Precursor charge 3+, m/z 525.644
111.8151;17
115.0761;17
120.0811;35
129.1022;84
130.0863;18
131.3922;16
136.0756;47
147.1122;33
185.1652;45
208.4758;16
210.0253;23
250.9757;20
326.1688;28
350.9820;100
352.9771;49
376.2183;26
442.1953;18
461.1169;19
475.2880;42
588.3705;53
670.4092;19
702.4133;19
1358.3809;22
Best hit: KVITLDM[Oxidation]GLLVAGTK
Probability: 90%
Modified residues: oxidation on M7; Share of listed intensity explained: 36%; Bonds covered: 5 of 14; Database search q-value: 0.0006; Protein match: Chaperone protein ClpC1, chloroplastic (CLPC1, Q9FI56); Residues: 332-346; Protein's organism: Arabidopsis thaliana; Measured neutral mass: 1573.910 Da
Assigned peaks:
- y1, 147.11
- y4, 376.22
- y5, 475.29
- y6, 588.37
- b6, 670.41
- y1-H2O, 129.10
- y1-NH3, 130.09

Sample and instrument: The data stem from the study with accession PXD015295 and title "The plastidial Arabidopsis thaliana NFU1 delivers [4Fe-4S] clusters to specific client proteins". The analysed material came from Arabidopsis thaliana. enzyme=trypsin. The data come from Q Exactive. The software merged each recognised isotope cluster into one peak at charge 1.